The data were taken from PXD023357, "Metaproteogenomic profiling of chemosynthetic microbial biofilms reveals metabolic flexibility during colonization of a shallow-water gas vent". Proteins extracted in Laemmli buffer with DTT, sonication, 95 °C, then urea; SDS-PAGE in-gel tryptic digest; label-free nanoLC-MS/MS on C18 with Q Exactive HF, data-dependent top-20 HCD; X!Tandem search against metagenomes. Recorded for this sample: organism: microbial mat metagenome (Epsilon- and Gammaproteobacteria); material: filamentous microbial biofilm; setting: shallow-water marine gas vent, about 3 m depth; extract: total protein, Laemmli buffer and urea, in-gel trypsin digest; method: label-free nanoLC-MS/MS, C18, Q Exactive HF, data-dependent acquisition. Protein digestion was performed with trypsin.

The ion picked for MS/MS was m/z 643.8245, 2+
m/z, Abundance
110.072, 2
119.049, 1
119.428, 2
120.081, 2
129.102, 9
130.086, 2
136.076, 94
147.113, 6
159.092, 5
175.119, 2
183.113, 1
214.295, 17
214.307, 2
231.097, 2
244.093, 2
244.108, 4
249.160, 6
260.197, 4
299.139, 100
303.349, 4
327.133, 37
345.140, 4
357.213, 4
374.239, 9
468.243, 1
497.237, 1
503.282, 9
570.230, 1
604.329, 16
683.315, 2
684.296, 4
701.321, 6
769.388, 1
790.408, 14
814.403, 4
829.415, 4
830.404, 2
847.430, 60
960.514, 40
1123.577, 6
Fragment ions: y1+ = 147.113 | y2+ = 260.197 | y3+ = 374.239 | y4+ = 503.282 | y5+ = 604.329 | y6+ = 790.408 | y7+ = 847.430 | y8+ = 960.514 | y9+ = 1123.577 | b2+ = 327.133 | b4+ = 497.237 | b5+ = 683.315 | y1-H2O+ = 129.102 | y1-NH3+ = 130.086 | y3-NH3+ = 357.213 | y7-H2O+ = 829.415 | y7-NH3+ = 830.404 | a2+ = 299.139 | internal-TE = 231.097 | internal-EN = 244.093 | internal-GW = 244.108 | internal-TEN = 345.140 | immonium Y = 136.076 | immonium W = 159.092
Proposed peptides: {"YYIGWTENLK": "99%"}
Elemental formula: C62H87N13O17 | Precursor mass error: +0.1 ppm | Matched intensity: 88% | Backbone bonds with an ion: 9 of 9 | Measured neutral mass: 1285.634 Da | Stretches of unproven order: none